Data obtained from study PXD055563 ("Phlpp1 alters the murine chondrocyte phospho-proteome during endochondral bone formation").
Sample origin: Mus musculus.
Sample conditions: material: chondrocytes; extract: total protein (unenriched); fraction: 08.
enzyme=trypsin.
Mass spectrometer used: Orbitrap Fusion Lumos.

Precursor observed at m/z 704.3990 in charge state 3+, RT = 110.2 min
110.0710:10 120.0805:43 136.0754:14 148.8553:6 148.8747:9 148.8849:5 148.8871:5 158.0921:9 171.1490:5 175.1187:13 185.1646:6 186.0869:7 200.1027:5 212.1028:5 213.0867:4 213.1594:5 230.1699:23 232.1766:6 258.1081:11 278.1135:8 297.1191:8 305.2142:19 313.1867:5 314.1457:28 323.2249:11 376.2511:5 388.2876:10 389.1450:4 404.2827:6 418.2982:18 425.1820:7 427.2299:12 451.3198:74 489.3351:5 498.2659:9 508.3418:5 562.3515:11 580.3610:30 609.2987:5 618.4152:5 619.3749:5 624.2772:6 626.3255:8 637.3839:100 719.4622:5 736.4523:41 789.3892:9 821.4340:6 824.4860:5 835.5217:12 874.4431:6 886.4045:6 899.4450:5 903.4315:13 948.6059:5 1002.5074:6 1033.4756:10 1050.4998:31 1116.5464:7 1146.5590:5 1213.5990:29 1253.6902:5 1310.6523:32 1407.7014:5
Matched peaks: {"451.3198": "y1 +K[+304.2071]", "580.3610": "y2 +E", "637.3839": "y3 +G", "736.4523": "y4 +V", "835.5217": "y5 +V", "948.6059": "y6 +L", "186.0869": "b2 +NA", "314.1457": "b3 +Q", "427.2299": "b4 +L", "498.2659": "b5 +A", "626.3255": "b6 +Q", "789.3892": "b7 +Y", "903.4315": "b8 +N", "1050.4998": "b9 +F", "562.3515": "y2-H2O", "619.3749": "y3-H2O", "297.1191": "b3-NH3", "609.2987": "b6-NH3", "886.4045": "b8-NH3", "1033.4756": "b9-NH3", "1146.5590": "b10-NH3", "158.0921": "a2", "185.1646": "internal LV-CO", "200.1027": "internal AQ", "213.1594": "internal LV", "278.1135": "internal YN", "313.1867": "internal AQL", "425.1820": "internal YNF", "120.0805": "Imm-F", "136.0754": "Imm-Y", "305.2142": "intact tag"}
Best candidate: NAQLAQYNFILVVGEK[+304.2071]
Probability correct: 99%
PTMs: a TMTpro tag on K16
Molecular formula: C91[13C]7H156N22[15N]2O27
Intensity explained: 66%